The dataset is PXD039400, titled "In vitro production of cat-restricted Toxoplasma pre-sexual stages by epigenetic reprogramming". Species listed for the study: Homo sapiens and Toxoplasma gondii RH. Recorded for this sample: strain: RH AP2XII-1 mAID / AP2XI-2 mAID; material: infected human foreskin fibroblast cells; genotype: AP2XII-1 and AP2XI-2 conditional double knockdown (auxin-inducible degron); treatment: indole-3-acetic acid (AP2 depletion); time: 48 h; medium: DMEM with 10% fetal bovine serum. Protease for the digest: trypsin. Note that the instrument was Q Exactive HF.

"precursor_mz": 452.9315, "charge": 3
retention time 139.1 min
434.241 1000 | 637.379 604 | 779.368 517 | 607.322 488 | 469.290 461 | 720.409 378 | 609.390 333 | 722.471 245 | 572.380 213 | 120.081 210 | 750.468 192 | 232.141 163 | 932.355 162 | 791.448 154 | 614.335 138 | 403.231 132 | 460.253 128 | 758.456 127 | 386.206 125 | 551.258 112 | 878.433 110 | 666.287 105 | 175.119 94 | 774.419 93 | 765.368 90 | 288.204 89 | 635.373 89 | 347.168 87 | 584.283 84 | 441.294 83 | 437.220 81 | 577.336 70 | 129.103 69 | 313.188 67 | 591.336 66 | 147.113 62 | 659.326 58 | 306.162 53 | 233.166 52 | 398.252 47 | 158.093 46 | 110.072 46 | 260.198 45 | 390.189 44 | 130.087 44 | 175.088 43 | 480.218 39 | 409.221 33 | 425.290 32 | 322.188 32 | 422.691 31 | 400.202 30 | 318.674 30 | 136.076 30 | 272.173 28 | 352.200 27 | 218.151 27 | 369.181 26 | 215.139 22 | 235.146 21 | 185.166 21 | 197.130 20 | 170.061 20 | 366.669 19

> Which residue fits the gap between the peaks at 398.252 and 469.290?
Here the gap is 71.038, a match for alanine (A) with its residue mass of 71.037.

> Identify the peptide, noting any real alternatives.
RGALAPALFLDGR 0.99

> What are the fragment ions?
immonium F 120.081, y1-NH3 158.093, y1 175.119, y2 232.141, b5^2 235.146, internal GALA 313.188, y3 347.168, b4 398.252, a5 441.294, y4 460.253, b5 469.290, y5 607.322, b7 637.379, y6 720.409, a8 722.471, b8 750.468, y7-NH3 774.419, y7 791.448